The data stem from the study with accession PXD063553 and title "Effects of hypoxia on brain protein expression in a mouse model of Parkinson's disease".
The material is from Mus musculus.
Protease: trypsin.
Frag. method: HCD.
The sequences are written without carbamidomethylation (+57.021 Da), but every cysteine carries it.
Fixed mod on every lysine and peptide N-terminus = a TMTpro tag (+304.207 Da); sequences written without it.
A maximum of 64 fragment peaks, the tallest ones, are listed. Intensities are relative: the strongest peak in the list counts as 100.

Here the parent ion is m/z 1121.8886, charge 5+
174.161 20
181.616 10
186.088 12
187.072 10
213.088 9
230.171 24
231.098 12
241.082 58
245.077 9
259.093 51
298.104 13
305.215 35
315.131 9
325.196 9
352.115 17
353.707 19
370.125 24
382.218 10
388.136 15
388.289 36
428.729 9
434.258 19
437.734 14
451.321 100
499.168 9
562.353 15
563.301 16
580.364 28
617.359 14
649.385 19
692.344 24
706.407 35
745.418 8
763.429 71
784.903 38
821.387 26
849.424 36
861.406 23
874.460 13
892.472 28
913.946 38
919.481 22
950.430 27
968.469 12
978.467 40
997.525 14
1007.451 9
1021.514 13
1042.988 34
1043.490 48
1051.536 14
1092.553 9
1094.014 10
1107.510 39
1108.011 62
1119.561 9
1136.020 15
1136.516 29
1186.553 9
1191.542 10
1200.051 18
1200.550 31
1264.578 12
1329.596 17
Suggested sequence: EEEEEGEKEEEEEGQEEEEEEDEGVKS[Phospho]DQAEEGGS[Phospho]EK, very high
PTMs: phosphorylation on S27 and phosphorylation on S35
Chemical formula: C197[13C]28H352N46[15N]8O106P2
Calculated monoisotopic mass: 5604.3991 Da
Mass error: +1.3 ppm
Explained intensity: 80%
Backbone bonds with an ion: 18 of 36
Source protein: Neurofilament medium polypeptide (Nefm, P08553)
Protein positions: 511-547
Residues whose order the peaks leave open: E7-K8, E17-E32, G33-S35
Fragment assignments: {"y1": 451.321, "y2": 580.364, "y5": 861.406, "b1": 434.258, "b2": 563.301, "b3": 692.344, "b4": 821.387, "b5": 950.430, "b6": 1007.451, "b8²⁺": 784.903, "b9²⁺": 849.424, "b10²⁺": 913.946, "b11²⁺": 978.467, "b12²⁺": 1042.988, "b13²⁺": 1107.510, "b14²⁺": 1136.020, "b15²⁺": 1200.051, "b16²⁺": 1264.578, "y2-H2O": 562.353, "y3-H3PO4": 649.385, "y3-H3PO4²⁺": 325.196, "y4-H3PO4": 706.407, "y4-H3PO4²⁺": 353.707, "y5-H3PO4": 763.429, "y5-H3PO4²⁺": 382.218, "y6-H3PO4": 892.472, "y7-H3PO4": 1021.514, "y8-H3PO4": 1092.553, "b15-NH3²⁺": 1191.542, "GQ internal": 186.088, "EG internal": 187.072, "EE-CO internal": 231.098, "EE-H2O internal": 241.082, "ED internal": 245.077, "EE internal": 259.093, "EGQ internal": 315.131, "EEE-H2O internal": 370.125, "EEE internal": 388.136, "whole tag": 305.215, "b12²⁺ 13C": 1043.490, "b13²⁺ 13C": 1108.011, "b14²⁺ 13C": 1136.516, "b15²⁺ 13C": 1200.550}